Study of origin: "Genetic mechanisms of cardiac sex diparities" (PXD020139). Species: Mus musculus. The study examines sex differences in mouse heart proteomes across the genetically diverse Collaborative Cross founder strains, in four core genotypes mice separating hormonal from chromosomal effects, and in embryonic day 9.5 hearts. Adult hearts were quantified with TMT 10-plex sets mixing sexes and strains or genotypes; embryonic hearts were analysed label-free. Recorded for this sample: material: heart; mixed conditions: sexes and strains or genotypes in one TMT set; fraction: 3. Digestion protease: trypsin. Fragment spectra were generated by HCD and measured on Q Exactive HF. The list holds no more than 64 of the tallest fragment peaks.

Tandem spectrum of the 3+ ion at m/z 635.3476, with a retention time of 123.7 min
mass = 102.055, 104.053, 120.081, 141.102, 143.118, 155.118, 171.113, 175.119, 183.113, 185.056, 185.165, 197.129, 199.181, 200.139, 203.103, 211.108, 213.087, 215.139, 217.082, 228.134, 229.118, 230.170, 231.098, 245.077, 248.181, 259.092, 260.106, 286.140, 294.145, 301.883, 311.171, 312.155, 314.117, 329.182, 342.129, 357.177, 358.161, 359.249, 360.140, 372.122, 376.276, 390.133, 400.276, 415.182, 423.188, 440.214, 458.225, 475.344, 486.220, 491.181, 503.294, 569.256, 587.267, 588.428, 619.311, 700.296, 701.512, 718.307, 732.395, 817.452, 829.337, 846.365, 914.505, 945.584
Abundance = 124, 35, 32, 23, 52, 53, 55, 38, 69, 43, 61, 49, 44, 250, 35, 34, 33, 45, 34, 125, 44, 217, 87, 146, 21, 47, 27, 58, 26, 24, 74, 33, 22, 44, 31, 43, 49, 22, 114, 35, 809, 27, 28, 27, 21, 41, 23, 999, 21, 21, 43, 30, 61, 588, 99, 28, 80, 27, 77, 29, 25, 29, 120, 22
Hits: {"NLTEEMAGLDEIIVK(tmt)": "very high"}
Mods: a TMT 6/10/11-plex tag on K15 | Chemical formula: C80[13C]4H143N18[15N]O28S | Precursor mass error: +1.8 ppm | Backbone bonds with an ion: 11 of 14 | Protein match: Myosin-7 (Myh7, Q91Z83) | Location: 977-991 | Taxon: Mus musculus | Neutral mass: 1903.021 Da | Order not shown by the fragments: N1-L2, A7-G8, D10-E11
Interpreted peaks: y2 at 475.34, y1 at 376.28, y3 at 588.43, a2 at 200.14, tag ion at 230.17, DE internal at 245.08, b2 at 228.13, Imm-E at 102.06, TEE internal at 360.14, TE internal at 231.10, y4 at 701.51, b3-H2O at 311.17, b5 at 587.27, GLD internal at 286.14, GL internal at 171.11, GL-CO internal at 143.12, LDE internal at 358.16, LT-H2O internal at 197.13, EE internal at 259.09, LT internal at 215.14, b3 at 329.18, LD internal at 229.12, AGLD internal at 357.18, b4-H2O at 440.21, TE-CO internal at 203.10, Imm-M at 104.05, EEM-H2O internal at 372.12, b2-NH3 at 211.11, DE-CO internal at 217.08, TE-H2O internal at 213.09, b3-NH3 at 312.16, TEE-H2O internal at 342.13, b5-H2O at 569.26, b8 at 846.37, b6-H2O at 700.30, EEM internal at 390.13, MAG internal at 260.11, b6 at 718.31, GLDE internal at 415.18, b8-NH3 at 829.34, b4 at 458.23, y1-NH3 at 359.25, y6 at 945.58, TEEM internal at 491.18